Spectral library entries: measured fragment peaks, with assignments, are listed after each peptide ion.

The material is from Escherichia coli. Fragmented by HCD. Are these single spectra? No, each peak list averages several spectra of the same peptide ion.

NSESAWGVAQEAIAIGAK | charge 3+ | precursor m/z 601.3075
120.081	999	?
129.066	109	?
129.103	603	y1-H2O
130.065	320	?
130.086	268	y1-NH3
136.076	502	?
143.118	116	?
147.113	417	y1
155.082	112	?
157.097	242	?
157.134	264	?
158.093	138	?
159.092	376	immonium W
160.066	138	?
175.119	469	?
183.077	145	?
183.113	127	?
187.108	124	?
187.144	108	?
191.118	181	?
197.129	121	?
200.103	309	?
200.140	111	y2-H2O
201.124	128	y2-NH3
202.083	139	b2
214.119	161	?
217.135	125	?
226.119	283	?
228.135	143	?
232.141	121	?
260.198	109	?
262.141	116	?
275.172	280	y3
299.172	276	?
301.151	175	?
313.188	116	?
354.178	215	?
374.214	110	?
388.256	188	y4
441.209	116	?
445.252	314	?
451.267	167	?
453.246	111	?
459.293	229	y5
566.294	156	?
572.377	144	y6
592.322	574	?
633.373	133	?
643.416	214	y7
654.332	130	?
663.359	883	?
679.381	260	?
708.370	216	?
764.407	111	?
772.460	225	y8
776.443	189	?
792.466	331	?
817.477	132	?
847.482	162	?
892.492	110	?
905.547	205	?
971.551	125	y10
976.541	109	?
1090.634	123	?
Confidence: 99%

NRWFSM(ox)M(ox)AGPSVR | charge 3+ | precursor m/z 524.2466
110.072	114	?
113.071	77	?
120.081	300	immonium F
129.102	302	?
130.065	78	?
130.086	106	?
131.082	122	?
134.993	96	?
136.076	213	?
147.113	119	?
153.066	124	?
159.077	106	?
159.091	86	immonium W
171.113	84	?
173.129	62	?
175.119	317	y1
178.053	179	?
199.108	100	?
200.104	75	?
201.124	69	?
210.025	63	?
227.103	84	?
229.640	102	y4^2
254.125	83	b2-NH3
271.152	137	b2
361.221	84	y3
410.682	182	b6-H2O^2
415.218	65	?
419.687	90	b6^2
445.233	312	?
445.568	467	?
457.230	72	b3
458.274	463	y4
475.909	96	?
481.581	241	?
502.914	124	precursor-CH4SO^3
503.247	134	precursor-CH4SO^3 isotope
506.283	126	?
515.294	999	y5
554.299	207	?
576.305	101	a4
586.331	487	y6
604.300	271	b4
618.818	183	?
667.346	271	?
667.848	368	?
669.366	168	y7-CH4SO
673.319	186	b5-H2O
691.332	140	b5
733.365	144	y7
746.372	68	?
838.367	218	b6
Confidence: 99%

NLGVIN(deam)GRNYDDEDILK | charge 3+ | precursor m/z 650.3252
101.071	73	?
102.055	53	immonium E
110.072	199	?
120.081	185	?
129.102	351	y1-H2O
130.086	125	y1-NH3
134.993	38	?
136.076	328	immonium Y
141.102	56	?
147.113	266	y1
155.118	125	?
159.092	55	?
171.113	51	internal-LG
175.119	157	?
183.113	213	?
185.165	49	?
187.144	67	y3^2
199.180	85	internal-IL-CO
200.140	999	a2
201.123	179	?
211.108	55	b2-NH3
226.120	54	?
227.176	82	internal-IL
228.135	477	b2
242.187	37	y2-H2O
249.160	65	?
260.197	206	y2
285.156	245	b3
289.133	49	?
306.159	142	?
342.202	70	internal-DIL
356.230	49	a4
373.281	85	y3
384.224	64	b4
469.223	161	?
570.266	133	?
597.237	66	?
615.637	47	?
617.350	74	y5
644.651	49	precursor-NH3^3
669.321	330	y11^2
681.303	66	?
718.327	48	y12-NH3^2
726.834	274	y12^2
732.373	56	y6
733.375	119	?
783.376	395	y13^2
832.909	87	y14^2
833.895	75	?
861.420	747	y15^2
883.427	114	?
918.927	66	?
922.954	147	?
967.427	98	?
1080.387	68	?
1349.564	130	?
Confidence: 95%